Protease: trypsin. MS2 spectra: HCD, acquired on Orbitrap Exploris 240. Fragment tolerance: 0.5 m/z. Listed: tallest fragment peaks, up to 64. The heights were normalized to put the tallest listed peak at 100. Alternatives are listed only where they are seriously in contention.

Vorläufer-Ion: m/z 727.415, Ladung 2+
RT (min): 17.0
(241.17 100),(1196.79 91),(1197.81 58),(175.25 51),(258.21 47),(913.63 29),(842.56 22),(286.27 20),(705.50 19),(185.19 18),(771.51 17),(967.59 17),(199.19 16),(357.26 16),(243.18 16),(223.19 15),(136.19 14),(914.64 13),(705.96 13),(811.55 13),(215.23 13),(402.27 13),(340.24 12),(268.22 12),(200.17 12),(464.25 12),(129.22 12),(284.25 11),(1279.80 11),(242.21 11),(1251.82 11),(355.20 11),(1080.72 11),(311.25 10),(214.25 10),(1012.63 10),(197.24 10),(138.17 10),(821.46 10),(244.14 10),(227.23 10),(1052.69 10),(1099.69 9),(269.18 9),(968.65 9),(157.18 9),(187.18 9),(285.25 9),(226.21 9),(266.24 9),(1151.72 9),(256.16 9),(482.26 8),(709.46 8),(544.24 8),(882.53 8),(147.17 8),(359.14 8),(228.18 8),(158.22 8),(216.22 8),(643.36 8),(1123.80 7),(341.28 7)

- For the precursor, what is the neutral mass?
  1452.815 Da. Working: subtract the proton mass 1.00728 from the m/z, then multiply by 2.

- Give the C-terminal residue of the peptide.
  Arginine, written R.

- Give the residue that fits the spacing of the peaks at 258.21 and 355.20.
  It works out to 96.99, which fits proline (P) (residue mass 97.05).

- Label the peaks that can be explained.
  175.25: y1
643.36: y6
771.51: y8
842.56: y9
913.63: y10
1012.63: y11
1099.69: y12
1196.79: y13
258.21: b2
355.20: b3
811.55: b9
967.59: b11
1080.72: b12
1151.72: b13
1279.80: b14
157.18: y1-18
286.27: y2-17
357.26: y3-17
241.17: b2-17
1052.69: a12
1123.80: a13
1251.82: a14
914.64: y10 isotope
968.65: b11 isotope
1197.81: y13 isotope

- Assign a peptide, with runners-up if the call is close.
  TRPSVAAGAVGLAQR (prob. 0.99)